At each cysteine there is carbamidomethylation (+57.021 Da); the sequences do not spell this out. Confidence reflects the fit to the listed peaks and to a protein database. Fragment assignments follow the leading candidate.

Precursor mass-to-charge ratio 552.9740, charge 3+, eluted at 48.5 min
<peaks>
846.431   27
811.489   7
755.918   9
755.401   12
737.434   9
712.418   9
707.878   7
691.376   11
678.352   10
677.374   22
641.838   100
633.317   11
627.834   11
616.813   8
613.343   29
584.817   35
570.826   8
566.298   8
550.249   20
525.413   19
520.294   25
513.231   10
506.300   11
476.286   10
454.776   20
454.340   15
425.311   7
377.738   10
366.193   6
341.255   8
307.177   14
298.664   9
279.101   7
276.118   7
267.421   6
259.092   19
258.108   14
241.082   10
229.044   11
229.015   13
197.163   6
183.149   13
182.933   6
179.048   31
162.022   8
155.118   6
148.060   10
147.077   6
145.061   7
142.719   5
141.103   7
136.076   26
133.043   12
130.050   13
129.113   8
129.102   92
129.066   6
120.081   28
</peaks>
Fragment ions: y5 (550.25); y6 +K (678.35); y8 +PA (846.43); b4 (476.29); b5 +H (613.34); b5++ (307.18); b6 +V (712.42); b7 +V (811.49); b8++ +P (454.78); y7-H2O++ (366.19); y14-H2O++ (755.92); b5-NH3++ (298.66); Imm-F (120.08)
Best match: KTFVHVVPAKPEGTF
Certainty: very strong, 99%
Modifications: none | Formula: C79H121N19O20 | Monoisotopic mass: 1655.9035 Da | Bond coverage: 7 of 14 | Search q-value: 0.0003 | From protein: Large ribosomal subunit protein bL27m (MRPL27, Q9P0M9) | Protein's organism: Homo sapiens | Residues whose order the peaks leave open: K1-V4, P11-F15

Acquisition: Sample source (organism): Homo sapiens. Recorded for this sample: material: frontal cortex; clinical group: Alzheimer's disease. The protein sample was treated with Lys-N for digestion. MS/MS on Orbitrap Eclipse, fragmentation by HCD.